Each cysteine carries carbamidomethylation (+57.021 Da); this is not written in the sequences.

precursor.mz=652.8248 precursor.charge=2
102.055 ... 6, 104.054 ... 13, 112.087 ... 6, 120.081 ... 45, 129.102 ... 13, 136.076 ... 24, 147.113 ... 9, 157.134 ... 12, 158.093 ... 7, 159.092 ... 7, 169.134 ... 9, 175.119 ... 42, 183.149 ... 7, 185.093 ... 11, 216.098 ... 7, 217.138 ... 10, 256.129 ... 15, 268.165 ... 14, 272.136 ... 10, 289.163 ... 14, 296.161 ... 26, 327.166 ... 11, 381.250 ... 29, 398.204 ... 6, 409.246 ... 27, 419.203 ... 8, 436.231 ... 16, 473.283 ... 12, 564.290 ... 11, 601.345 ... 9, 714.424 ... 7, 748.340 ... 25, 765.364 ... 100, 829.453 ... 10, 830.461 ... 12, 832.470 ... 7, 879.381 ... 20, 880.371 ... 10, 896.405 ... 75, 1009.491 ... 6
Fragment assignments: y1 (175.119); y2 (289.163); y3 (436.231); y4 (564.290); y6 (765.364); y7 (896.405); y8 (1009.491); b3 (296.161); b4 (409.246); y1-17 (158.093); y2-17 (272.136); y3-17 (419.203); y6-17 (748.340); y7-17 (879.381); a3 (268.165); a4 (381.250); int. SQ (216.098); immonium M (104.054); immonium R-17 (112.087); immonium F (120.081)
Best candidate: [Gln->pyro-Glu]-QLALMNSQFNR - high
Mods: cyclisation to pyroglutamate on the N-terminus; Elemental formula: C56H89N17O17S; Calculated mass: 1303.6343 Da; Precursor mass error: +0.6 ppm; Matched intensity: 71%; Protein: Membrane metallo-endopeptidase-like 1 (MMEL1, Q495T6); Location: 219-229; Organism: Homo sapiens; Measured neutral mass: 1303.635 Da

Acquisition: The sample comes from Homo sapiens. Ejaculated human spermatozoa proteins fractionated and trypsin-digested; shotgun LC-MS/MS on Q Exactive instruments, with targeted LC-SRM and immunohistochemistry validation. Recorded for this sample: material: ejaculated spermatozoa. For digestion, trypsin was used. The fragments were produced by HCD.